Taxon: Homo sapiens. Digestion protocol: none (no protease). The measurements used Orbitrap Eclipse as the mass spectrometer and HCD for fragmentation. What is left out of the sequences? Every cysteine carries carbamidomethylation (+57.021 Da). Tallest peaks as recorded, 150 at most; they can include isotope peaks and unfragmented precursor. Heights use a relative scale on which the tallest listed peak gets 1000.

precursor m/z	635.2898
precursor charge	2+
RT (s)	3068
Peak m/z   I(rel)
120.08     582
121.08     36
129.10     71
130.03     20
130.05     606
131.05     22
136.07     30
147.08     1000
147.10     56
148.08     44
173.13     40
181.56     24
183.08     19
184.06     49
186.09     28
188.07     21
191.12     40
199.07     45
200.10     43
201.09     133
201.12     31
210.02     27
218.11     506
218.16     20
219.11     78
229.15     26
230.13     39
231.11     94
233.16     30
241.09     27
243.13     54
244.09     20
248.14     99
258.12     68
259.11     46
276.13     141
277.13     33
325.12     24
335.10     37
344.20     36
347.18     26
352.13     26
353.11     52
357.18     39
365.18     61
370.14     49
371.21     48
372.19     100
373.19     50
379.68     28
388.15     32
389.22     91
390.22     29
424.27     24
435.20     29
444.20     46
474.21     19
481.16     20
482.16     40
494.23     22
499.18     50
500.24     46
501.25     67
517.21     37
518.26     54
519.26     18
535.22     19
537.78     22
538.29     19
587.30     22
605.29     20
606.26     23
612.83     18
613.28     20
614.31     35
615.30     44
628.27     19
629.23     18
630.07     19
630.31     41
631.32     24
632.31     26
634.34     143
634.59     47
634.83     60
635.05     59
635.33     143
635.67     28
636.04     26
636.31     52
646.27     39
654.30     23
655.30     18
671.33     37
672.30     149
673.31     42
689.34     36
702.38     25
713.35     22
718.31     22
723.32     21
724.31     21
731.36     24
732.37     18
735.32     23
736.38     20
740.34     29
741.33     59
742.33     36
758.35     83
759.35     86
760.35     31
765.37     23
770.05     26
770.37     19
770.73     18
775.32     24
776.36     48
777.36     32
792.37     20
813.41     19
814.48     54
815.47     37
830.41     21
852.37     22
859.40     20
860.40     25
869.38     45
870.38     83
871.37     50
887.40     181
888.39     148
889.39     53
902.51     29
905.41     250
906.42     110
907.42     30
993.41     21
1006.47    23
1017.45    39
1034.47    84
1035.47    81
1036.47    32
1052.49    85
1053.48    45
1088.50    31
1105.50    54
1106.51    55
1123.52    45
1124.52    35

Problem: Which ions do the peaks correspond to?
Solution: y1 = 147.08; y1-NH3 = 130.05; imm. F = 120.08; y2 = 218.11; b8 = 905.41; b8-H2O = 887.40; b6-NH3 = 672.30; b8-H2O isotope = 888.39; b2 = 276.13; y2-NH3 = 201.09; b8 isotope = 906.42; b3-NH3 = 372.19; a2 = 248.14; b3 = 389.22; b9 = 1052.49; b9-H2O = 1034.47; b7-H2O = 758.35; b9-H2O isotope = 1035.47; int FA = 219.11; b2-H2O = 258.12; y3 = 365.18; b10-NH3 = 1106.51; b4 = 518.26; b10-H2O = 1105.50; b8-H2O 2nd isotope = 889.39; b3-H2O = 371.21; b7 = 776.36; b4-H2O = 500.24; b2-NH3 = 259.11; b10 = 1123.52; y1 isotope = 148.08; y2-H2O = 200.10; b6-NH3 isotope = 673.31; b6-H2O = 671.33; imm. F isotope = 121.08; b6 = 689.34; b10 isotope = 1124.52; int ENGS = 388.15; b9-H2O 2nd isotope = 1036.47; b7 isotope = 777.36; b8 2nd isotope = 907.42; b5 = 632.31; y4 = 494.23; y1-NH3 isotope = 131.05; b4 isotope = 519.26

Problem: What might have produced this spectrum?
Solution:
1. QFIENGSEFAQ, probability 99%

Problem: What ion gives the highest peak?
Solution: It is y1 at m/z 147.08: the last residue (Q), charge 1+.

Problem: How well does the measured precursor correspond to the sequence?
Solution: Expected m/z 635.2909; deviation -1.8 ppm.